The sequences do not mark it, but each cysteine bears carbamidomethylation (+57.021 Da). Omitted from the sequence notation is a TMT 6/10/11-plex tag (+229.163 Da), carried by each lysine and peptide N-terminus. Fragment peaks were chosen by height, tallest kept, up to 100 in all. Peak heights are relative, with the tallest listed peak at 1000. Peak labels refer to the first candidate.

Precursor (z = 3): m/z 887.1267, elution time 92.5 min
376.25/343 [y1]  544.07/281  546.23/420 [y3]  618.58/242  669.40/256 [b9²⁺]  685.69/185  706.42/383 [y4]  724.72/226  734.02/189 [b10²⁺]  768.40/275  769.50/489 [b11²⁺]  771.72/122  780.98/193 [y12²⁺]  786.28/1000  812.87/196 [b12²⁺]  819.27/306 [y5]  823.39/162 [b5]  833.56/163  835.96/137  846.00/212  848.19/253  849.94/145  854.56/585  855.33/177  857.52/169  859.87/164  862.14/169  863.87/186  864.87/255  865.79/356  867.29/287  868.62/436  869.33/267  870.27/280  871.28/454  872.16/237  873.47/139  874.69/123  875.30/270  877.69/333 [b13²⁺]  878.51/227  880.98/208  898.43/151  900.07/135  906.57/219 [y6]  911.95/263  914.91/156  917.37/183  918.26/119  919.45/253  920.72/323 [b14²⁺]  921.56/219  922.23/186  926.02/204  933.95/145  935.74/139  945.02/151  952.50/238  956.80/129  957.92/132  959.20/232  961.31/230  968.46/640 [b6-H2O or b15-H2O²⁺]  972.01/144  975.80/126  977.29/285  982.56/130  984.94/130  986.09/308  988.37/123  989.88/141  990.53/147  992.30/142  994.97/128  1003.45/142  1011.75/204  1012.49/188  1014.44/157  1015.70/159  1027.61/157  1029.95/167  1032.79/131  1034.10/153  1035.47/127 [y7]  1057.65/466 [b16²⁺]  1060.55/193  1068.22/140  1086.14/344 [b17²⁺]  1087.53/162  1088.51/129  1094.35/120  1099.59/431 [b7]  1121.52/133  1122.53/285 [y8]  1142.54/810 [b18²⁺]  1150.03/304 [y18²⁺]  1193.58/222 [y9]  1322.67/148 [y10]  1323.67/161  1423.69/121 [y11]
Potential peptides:
1. MPHVQ[Deamidated]YIHTEASESLCGLK - fairly confident, 90%
Chemical formula: C111[13C]8H189N27[15N]2O35S2; Calculated mass: 2658.3551 Da; Error: +1.2 ppm; Explained intensity: 33%; Bond coverage: 14 of 18; Protein match: Metalloproteinase inhibitor 3 (TIMP3, P35625); Location: 76-94; Protein's organism: Homo sapiens

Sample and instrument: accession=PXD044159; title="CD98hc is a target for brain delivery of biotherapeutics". The sample comes from Homo sapiens. Peptides were produced with trypsin as the protease. The fragmentation method was CID, and the measurements were made on Orbitrap Fusion. Fragment m/z values are accurate only to about 0.5.